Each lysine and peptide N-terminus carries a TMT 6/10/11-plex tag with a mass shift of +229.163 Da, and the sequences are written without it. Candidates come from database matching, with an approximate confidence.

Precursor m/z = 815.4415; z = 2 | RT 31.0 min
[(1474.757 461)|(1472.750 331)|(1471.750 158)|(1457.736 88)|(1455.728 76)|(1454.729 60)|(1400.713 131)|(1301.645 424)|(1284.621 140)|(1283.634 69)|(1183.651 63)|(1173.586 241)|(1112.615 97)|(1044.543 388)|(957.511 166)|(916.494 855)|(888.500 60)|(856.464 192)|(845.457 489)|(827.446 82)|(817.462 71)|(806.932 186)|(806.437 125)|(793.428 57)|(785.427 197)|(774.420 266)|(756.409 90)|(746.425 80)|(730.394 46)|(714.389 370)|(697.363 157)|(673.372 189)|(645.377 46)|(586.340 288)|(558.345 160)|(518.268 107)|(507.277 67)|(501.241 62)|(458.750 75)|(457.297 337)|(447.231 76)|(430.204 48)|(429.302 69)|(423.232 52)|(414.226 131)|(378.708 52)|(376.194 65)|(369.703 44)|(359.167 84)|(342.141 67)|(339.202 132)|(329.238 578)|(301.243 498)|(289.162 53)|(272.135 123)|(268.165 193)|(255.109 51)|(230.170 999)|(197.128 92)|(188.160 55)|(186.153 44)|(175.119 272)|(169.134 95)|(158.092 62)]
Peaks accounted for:
175.12: y1 +R
289.16: y2 +N
376.19: y3 +S
447.23: y4 +A
518.27: y5 +A
714.39: y7 +PV
785.43: y8 +A
856.46: y9 +A
957.51: y10 +T
1044.54: y11 +S
1173.59: y12 +E
1301.65: y13 +Q
329.24: b1 +V
457.30: b2 +Q
586.34: b3 +E
673.37: b4 +S
774.42: b5 +T
845.46: b6 +A
916.49: b7 +A
1112.62: b9 +PV
1183.65: b10 +A
158.09: y1-17
272.14: y2-17
359.17: y3-17
430.20: y4-17
501.24: y5-17
697.36: y7-17
1283.63: y13-18
1284.62: y13-17
756.41: b5-18
827.45: b6-18
301.24: a1
429.30: a2
558.35: a3
645.38: a4
746.43: a5
817.46: a6
888.50: a7
806.44: parent-18^2
806.93: parent-17^2
169.13: int. PV-28
197.13: int. PV
268.17: int. APV
339.20: int. AAPV
230.17: cleaved tag
Potential peptides:
- VQESTAAPVAASNR	secure
PTMs: only the fixed ones
Chemical formula: C65[13C]4H117N20[15N]O24
Calculated mass: 1628.8685 Da
Precursor neutral mass: 1628.868 Da
Order not fixed by the main ion series: P8-V9

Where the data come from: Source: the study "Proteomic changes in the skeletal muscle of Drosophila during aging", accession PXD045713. The sample was sourced from Drosophila melanogaster. Sample details: run type: fraction series; strain: w1118; material: thorax (skeletal muscle), male; mixed conditions: age 1 week and 8 weeks; fraction: 6. The sample was digested using trypsin. Peptides were fragmented with HCD and the spectra were recorded on Orbitrap Fusion.